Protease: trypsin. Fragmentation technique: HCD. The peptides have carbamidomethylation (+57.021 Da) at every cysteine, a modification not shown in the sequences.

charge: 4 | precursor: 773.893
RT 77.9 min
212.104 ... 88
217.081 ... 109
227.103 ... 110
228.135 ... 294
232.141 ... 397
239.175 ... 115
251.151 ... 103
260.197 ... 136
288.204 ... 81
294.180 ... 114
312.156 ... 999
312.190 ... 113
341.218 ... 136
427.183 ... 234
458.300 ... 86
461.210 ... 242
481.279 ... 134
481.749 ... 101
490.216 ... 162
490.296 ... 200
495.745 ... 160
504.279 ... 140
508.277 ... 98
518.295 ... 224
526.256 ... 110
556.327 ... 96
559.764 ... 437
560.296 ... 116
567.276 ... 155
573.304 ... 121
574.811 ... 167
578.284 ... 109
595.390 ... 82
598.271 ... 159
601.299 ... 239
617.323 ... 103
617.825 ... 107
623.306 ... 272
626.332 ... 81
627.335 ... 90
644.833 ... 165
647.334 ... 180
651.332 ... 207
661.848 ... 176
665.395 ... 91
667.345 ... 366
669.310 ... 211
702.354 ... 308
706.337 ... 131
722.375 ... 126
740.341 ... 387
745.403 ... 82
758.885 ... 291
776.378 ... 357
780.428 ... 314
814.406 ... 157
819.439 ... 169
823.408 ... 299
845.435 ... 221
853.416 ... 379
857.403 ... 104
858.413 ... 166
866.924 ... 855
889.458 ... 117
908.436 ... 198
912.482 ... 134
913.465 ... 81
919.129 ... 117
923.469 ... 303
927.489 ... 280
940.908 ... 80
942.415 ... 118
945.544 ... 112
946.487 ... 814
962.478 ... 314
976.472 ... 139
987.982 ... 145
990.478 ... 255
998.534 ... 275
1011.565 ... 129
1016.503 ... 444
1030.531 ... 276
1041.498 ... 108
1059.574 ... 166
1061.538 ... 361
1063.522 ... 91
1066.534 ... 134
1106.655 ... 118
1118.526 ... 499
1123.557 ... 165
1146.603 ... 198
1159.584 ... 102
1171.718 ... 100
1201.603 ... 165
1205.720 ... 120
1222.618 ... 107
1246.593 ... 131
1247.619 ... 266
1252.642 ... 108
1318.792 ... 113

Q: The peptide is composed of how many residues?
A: It contains 30 residues.

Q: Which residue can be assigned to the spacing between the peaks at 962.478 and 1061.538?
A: The step is 99.060; valine (V) has residue mass 99.068 and matches it.

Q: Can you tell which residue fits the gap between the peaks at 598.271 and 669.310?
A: A residue mass of 71.037, that of alanine (A), matches the observed gap of 71.039.

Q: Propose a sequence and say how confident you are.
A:
* EPIPVDPVDVGELSELDNLAHLAAHGGDGR: very strong

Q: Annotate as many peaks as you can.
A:
312.156: int(PVD)
866.924: y17^2+
1016.503: y20^2+
232.141: y2
740.341: y8
853.416: y9
1061.538: b10
962.478: b9
702.354: y14^2+
923.469: y18^2+
823.408: y16^2+
758.885: y15^2+
623.306: int(PVDPVD)
1247.619: b12
990.478: y10
461.210: y5
427.183: int(DPVD)
518.295: b5-H2O
669.310: y7
651.332: b6
858.413: y17-NH3^2+
644.833: y13^2+
1123.557: y22^2+
495.745: y10^2+
598.271: y6
814.406: y16-H2O^2+
987.982: y19^2+
312.190: a3
227.103: b2
578.284: y17^3+
508.277: int(PVDPV)

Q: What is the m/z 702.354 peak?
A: The signal at m/z 702.354 is annotated y14^2+: the last 14 residues (DNLAHLAAHGGDGR), charge 2+.

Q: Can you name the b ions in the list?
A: b2, b6, b9, b10 and b12.